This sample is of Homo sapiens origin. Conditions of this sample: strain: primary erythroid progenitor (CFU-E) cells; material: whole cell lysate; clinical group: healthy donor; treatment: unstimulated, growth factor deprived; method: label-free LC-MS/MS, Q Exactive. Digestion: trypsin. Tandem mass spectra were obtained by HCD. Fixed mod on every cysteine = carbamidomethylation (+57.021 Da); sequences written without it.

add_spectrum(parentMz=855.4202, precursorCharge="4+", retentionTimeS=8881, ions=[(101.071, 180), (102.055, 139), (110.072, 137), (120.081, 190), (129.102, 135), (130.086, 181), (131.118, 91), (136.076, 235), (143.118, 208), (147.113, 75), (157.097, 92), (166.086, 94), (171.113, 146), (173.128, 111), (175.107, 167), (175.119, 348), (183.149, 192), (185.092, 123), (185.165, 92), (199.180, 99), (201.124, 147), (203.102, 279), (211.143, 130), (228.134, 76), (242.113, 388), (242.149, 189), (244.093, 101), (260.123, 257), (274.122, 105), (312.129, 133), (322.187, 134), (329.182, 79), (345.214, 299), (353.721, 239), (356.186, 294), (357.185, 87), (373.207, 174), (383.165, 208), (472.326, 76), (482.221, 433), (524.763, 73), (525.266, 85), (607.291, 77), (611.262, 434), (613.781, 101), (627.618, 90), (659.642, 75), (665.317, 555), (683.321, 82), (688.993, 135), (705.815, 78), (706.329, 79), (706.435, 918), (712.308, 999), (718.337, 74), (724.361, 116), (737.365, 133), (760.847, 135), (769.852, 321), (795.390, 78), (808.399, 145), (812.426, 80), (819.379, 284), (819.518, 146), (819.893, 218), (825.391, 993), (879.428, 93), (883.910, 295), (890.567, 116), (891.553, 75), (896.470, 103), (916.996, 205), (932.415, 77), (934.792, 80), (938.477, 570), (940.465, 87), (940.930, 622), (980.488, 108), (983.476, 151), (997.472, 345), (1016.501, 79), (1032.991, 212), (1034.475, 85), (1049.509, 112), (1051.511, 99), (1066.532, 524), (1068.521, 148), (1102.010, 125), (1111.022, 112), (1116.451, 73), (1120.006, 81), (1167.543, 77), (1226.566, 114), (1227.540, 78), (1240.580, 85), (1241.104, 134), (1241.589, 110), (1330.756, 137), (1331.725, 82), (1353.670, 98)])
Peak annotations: y1 175.119 | y2 322.187 | y3 482.221 | y4 611.262 | y5 712.308 | y6 825.391 | y7 938.477 | y8 1066.532 | y11 1353.670 | y16++ 940.465 | b3 312.129 | b4 383.165 | b7 724.361 | b8 795.390 | b11 1226.566 | b11++ 613.781 | b13++ 705.815 | b14++ 769.852 | b15++ 819.379 | b16++ 883.910 | b17++ 940.930 | b17+++ 627.618 | b18++ 997.472 | b18+++ 665.317 | b19++ 1032.991 | b19+++ 688.993 | b21++ 1120.006 | b23++ 1240.580 | y8-NH3 1049.509 | y8-H2O++ 524.763 | y8-NH3++ 525.266 | b14-H2O++ 760.847 | b17-NH3++ 932.415 | b21-H2O++ 1111.022 | b22-H2O++ 1167.543 | int. AV-CO 143.118 | int. PS-CO 157.097 | int. AV 171.113 | int. SL-CO 173.128 | int. PS 185.092 | int. SL 201.124 | int. QV 228.134 | int. LQ 242.149 | int. EN 244.093 | int. SLQ 329.182 | immonium Q 101.071 | immonium E 102.055 | immonium H 110.072 | immonium F 120.081
Peptide matches:
#1 SSHAVELACRDPSQVENLASSLQLITECFR picked at isotope +1	0.90
PTMs: only the fixed ones
Theoretical neutral mass: 3416.6453 Da
Matched intensity: 59%
Protein: Ataxin-10 (ATXN10, Q9UBB4)
Residues: 57-86
Taxon: Homo sapiens
Precursor neutral mass: 3417.652 Da (M+1 peak)
Stretches of unproven order: S1-H3, V5-L7, C9-D11, P12-S13